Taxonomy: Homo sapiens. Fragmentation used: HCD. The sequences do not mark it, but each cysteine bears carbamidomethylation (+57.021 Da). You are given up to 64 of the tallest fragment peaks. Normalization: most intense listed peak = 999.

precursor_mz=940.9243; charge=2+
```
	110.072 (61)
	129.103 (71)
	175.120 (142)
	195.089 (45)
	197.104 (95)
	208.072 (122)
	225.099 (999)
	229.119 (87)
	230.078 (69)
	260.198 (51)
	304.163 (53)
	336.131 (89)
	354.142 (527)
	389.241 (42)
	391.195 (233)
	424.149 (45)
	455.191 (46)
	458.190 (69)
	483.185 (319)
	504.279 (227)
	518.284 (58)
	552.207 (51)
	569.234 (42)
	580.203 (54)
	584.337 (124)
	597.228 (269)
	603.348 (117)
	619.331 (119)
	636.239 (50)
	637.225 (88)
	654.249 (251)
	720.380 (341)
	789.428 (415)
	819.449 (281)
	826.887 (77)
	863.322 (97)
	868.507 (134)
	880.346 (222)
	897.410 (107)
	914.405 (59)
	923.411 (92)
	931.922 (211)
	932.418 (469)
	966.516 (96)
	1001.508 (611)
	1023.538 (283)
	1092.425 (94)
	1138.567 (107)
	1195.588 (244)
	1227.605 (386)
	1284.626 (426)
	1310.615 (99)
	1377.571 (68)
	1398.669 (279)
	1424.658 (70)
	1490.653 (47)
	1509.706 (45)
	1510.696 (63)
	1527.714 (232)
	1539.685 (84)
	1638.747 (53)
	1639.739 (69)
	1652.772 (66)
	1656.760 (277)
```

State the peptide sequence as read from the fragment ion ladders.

The precursor at m/z 940.9243, charge 2+, has a neutral mass of 1879.834 Da.

y ladder from the C-terminus, baseline water + proton = 19.018:
y1 175.120: +156.102 = R
y2 304.163: +129.043 = E
y3 391.195: +87.032 = S
y4 504.279: +113.084 = L/I
y5 603.348: +99.069 = V
y6 789.428: +186.080 = W
y8 1001.508: +212.080 = maybe D + P; order not shown
y10 1227.605: +226.097 = maybe E + P; order not shown
y11 1284.626: +57.021 = G
y12 1398.669: +114.043 = N
y13 1527.714: +129.045 = E
y14 1656.760: +129.046 = E
Mass difference, last y ion to MH+: 224.08 = maybe H + S; order not shown

For the b series, read from the N-terminus and start from a proton (1.007):
b2 225.099: +224.092 = maybe H + S; order not shown
b3 354.142: +129.043 = E
b4 483.185: +129.043 = E
b5 597.228: +114.043 = N
b6 654.249: +57.021 = G
b8 880.346: +226.097 = maybe E + P; order not shown
b10 1092.425: +212.079 = maybe D + P; order not shown
b12 1377.571: +285.146 = maybe E + R, or V + W; order not shown
b13 1490.653: +113.082 = L/I
Remainder from the last b ion to MH+ minus water: 372.18 = possibly W + W

The steps fix (224.092 Da)EENG(226.097 Da)(212.079 Da)WVLSER, where a mass stands for residues that they leave open. I and L are not distinguished.

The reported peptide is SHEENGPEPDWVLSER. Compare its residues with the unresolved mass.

The gap of 224.092 is SH, calculated 224.091.
The gap of 226.097 is PE, calculated 226.095.
The gap of 212.079 is PD, calculated 212.080.
Total: 1879.834 Da calculated, 1879.834 Da from the precursor.

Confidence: very strong, 99%
Explained peaks: 110.072 imm. H | 175.120 y1 | 197.104 a2 | 225.099 b2 | 304.163 y2 | 336.131 b3-H2O | 354.142 b3 | 391.195 y3 | 455.191 a4 | 483.185 b4 | 504.279 y4 | 569.234 a5 | 580.203 b5-NH3 | 597.228 b5 | 603.348 y5 | 636.239 b6-H2O | 637.225 b6-NH3 | 654.249 b6 | 789.428 y6 | 863.322 b8-NH3 | 880.346 b8 | 897.410 y15^2+ | 931.922 precursor-H2O^2+ | 932.418 precursor-NH3^2+ | 1001.508 y8 | 1092.425 b10 | 1227.605 y10 | 1284.626 y11 | 1377.571 b12 | 1398.669 y12 | 1490.653 b13 | 1509.706 y13-H2O | 1510.696 y13-NH3 | 1527.714 y13 | 1638.747 y14-H2O | 1639.739 y14-NH3 | 1656.760 y14